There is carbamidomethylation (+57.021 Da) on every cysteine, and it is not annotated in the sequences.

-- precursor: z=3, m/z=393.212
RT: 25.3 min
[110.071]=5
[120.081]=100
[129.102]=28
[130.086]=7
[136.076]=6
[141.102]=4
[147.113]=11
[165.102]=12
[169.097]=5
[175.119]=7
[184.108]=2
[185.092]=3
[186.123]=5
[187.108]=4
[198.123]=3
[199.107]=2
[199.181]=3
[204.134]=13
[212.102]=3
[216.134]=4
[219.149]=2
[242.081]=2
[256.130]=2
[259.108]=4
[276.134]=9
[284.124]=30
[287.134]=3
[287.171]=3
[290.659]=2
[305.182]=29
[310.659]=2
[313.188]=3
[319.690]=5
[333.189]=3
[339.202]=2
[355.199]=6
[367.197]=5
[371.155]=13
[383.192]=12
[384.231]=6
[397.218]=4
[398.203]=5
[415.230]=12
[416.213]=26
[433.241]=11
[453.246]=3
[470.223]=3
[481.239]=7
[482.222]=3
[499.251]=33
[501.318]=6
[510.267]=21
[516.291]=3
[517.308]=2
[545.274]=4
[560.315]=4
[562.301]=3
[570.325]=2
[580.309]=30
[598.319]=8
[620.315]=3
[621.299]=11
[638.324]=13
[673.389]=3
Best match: KSPADVFQTGK [99%]
Modifications: none | Formula: C52H84N14O17 | Calculated monoisotopic mass: 1176.6139 Da | Share of listed intensity explained: 74% | Cleavages seen: 8 of 10 | Observed mass: 1176.614 Da | Residues the ladder does not order: K1-S2, A4-D5
Ion assignments: y1 (147.113) | y2 (204.134) | y3 (305.182) | y4 (433.241) | y5 (580.309) | y5 2+ (290.659) | b2 (216.134) | b3 (313.188) | b5 (499.251) | b6 (598.319) | y1-H2O (129.102) | y1-NH3 (130.086) | y2-H2O (186.123) | y2-NH3 (187.108) | y3-H2O (287.171) | y4-H2O (415.230) | y4-NH3 (416.213) | y5-H2O (562.301) | b2-H2O (198.123) | b2-NH3 (199.107) | b4-NH3 (367.197) | b5-H2O (481.239) | b5-NH3 (482.222) | a6 (570.325) | int(PA-CO) (141.102) | int(PA) (169.097) | int(SP) (185.092) | int(SPA) (256.130) | int(FQ) (276.134) | int(PAD) (284.124) | int(QTG) (287.134) | int(SPAD) (371.155) | int(PADV) (383.192) | F immonium (120.081)

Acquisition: The sample: run type: standard. Fragmentation was carried out by HCD. Material: synthetic peptides.